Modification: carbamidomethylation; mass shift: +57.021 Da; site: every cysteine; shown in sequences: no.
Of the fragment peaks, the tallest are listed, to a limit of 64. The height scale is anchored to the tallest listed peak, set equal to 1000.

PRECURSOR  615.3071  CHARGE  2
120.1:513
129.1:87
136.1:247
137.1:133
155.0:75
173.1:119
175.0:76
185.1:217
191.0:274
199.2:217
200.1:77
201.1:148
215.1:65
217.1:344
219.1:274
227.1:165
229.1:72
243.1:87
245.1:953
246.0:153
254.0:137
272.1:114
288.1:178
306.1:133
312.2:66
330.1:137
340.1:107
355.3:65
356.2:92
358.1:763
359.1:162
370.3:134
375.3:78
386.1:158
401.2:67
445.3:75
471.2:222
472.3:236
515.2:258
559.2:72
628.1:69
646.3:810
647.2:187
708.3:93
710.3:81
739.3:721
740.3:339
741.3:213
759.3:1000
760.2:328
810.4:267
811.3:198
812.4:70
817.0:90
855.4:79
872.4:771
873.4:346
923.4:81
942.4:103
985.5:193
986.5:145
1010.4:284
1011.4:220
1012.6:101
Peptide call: DEILLMENSR(+10)
Est. probability: 0.99
Precursor mass error: -0.0 ppm
Bond coverage: 8 of 9
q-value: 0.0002
Order not fixed by the main ion series: D1-E2
Interpreted peaks: y1 at 185.1, a2 at 217.1, b2-H2O at 227.1, b2 at 245.1, y2 at 272.1, a3 at 330.1, b3-H2O at 340.1, b3 at 358.1, b3 iso1 at 359.1, y3 at 386.1, b4 at 471.2, y4 at 515.2, y5-H2O at 628.1, y5 at 646.3, y5 iso1 at 647.2, y6 at 759.3, y6 iso1 at 760.2, y7-NH3 at 855.4, y7 at 872.4, y7 iso1 at 873.4, y8 at 985.5, y8 iso1 at 986.5

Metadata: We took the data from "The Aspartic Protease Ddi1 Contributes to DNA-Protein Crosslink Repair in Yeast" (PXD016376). The sample was sourced from Saccharomyces cerevisiae. Recorded for this sample: material: chromatin fraction. Cleavage enzyme: trypsin. Acquired on Orbitrap Fusion with HCD. MS2 resolution: low (0.5 m/z tolerance).